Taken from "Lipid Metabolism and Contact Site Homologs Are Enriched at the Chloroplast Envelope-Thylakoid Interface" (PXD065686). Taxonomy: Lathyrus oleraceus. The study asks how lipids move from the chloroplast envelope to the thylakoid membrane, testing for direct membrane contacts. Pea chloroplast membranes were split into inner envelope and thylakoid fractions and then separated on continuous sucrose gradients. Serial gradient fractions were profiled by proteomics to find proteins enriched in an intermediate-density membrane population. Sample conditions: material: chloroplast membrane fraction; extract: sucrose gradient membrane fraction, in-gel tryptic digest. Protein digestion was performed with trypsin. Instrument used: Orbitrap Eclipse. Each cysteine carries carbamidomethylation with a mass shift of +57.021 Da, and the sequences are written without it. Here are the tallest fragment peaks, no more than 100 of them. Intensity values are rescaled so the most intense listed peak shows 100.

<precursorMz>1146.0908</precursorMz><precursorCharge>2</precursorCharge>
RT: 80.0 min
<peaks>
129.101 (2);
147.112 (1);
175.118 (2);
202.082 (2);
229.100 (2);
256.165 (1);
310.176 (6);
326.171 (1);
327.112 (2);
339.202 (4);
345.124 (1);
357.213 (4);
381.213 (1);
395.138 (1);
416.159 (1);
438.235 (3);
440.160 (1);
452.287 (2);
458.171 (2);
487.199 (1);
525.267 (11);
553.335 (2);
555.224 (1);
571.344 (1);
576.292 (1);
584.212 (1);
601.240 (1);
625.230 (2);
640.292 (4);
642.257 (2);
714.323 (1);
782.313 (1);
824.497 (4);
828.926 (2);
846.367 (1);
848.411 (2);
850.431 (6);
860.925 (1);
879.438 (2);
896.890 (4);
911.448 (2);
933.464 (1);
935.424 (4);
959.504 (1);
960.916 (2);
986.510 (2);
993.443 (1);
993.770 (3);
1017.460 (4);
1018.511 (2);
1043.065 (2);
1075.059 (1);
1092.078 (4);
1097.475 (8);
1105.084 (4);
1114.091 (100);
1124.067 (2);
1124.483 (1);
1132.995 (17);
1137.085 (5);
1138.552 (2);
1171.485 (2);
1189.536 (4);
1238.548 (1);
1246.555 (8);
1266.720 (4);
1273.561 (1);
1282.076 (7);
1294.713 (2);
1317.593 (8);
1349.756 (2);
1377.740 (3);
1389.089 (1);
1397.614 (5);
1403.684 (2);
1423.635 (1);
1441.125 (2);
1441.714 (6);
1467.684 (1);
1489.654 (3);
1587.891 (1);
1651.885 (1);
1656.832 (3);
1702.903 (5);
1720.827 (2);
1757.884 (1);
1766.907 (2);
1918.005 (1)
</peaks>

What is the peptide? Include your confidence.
{"AALTITPRPPEFM[+15.9949]PLDSGAYK": "99%"}

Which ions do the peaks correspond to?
{"129.101": "y1-H2O", "147.112": "y1", "256.165": "b3", "310.176": "y2", "326.171": "PLD internal", "339.202": "b4-H2O", "357.213": "b4", "381.213": "y3", "438.235": "y4", "452.287": "b5-H2O", "525.267": "y5", "553.335": "b6-H2O", "571.344": "b6", "640.292": "y6", "824.497": "b8", "828.926": "y15-CH4SO++", "850.431": "y8", "860.925": "y15++", "911.448": "y16++", "933.464": "y9-CH4SO", "986.510": "y18-CH4SO++", "1018.511": "y18++", "1075.059": "y19++", "1114.091": "parent-CH4SO++", "1137.085": "parent-H2O++", "1266.720": "a12", "1294.713": "b12", "1403.684": "y13-CH4SO", "1467.684": "y13", "1587.891": "b15-CH4SO", "1651.885": "b15", "1656.832": "y15-CH4SO", "1720.827": "y15", "1757.884": "y16-CH4SO", "1766.907": "b16", "1918.005": "b19-CH4SO"}